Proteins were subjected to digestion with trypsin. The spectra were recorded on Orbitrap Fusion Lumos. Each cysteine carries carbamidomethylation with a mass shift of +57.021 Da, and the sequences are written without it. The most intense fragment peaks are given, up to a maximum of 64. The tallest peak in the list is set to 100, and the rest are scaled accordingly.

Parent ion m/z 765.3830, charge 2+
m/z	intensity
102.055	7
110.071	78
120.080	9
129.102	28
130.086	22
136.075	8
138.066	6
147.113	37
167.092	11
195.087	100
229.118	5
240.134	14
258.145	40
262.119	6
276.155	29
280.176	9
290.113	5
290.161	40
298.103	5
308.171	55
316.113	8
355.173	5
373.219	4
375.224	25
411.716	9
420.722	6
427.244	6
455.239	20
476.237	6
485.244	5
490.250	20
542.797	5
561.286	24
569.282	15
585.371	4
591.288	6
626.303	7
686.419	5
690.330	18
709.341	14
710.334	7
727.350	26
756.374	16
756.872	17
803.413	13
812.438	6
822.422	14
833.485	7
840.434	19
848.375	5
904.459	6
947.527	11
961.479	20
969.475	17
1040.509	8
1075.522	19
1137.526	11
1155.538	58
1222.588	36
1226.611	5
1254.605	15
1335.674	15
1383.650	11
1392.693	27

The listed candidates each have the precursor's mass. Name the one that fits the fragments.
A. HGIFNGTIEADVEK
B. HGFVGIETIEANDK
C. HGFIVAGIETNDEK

A, namely HGIFNGTIEADVEK.

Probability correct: 0.99
Annotated peaks: b2 (195.087); Imm-H (110.071); b11 (1155.538); b3 (308.171); y2-18 (258.145); b3-18 (290.161); y1 (147.113); y11 (1222.588); y2 (276.155); y1-18 (129.102); y13 (1392.693); b7 (727.350); y3 (375.224); y5 (561.286); y1-17 (130.086); y4 (490.250); b4 (455.239); y9 (961.479); b8 (840.434); y10 (1075.522); y6 (690.330); precursor-17^2+ (756.872); b9 (969.475); precursor-18^2+ (756.374); b5 (569.282); b12 (1254.605); y12 (1335.674); b8-18 (822.422); b7-18 (709.341); y7 (803.413); a2 (167.092); b13 (1383.650); b11-18 (1137.526); Imm-F (120.080); a3 (280.176); b8-18^2+ (411.716); b10 (1040.509); EAD internal (316.113); b6 (626.303); Imm-E (102.055); y8 (904.459); a8 (812.438); b9-18^2+ (476.237); b8^2+ (420.722); FN internal (262.119); a4 (427.244); VE internal (229.118); b9^2+ (485.244); a12 (1226.611); b7-18^2+ (355.173); EAD-18 internal (298.103)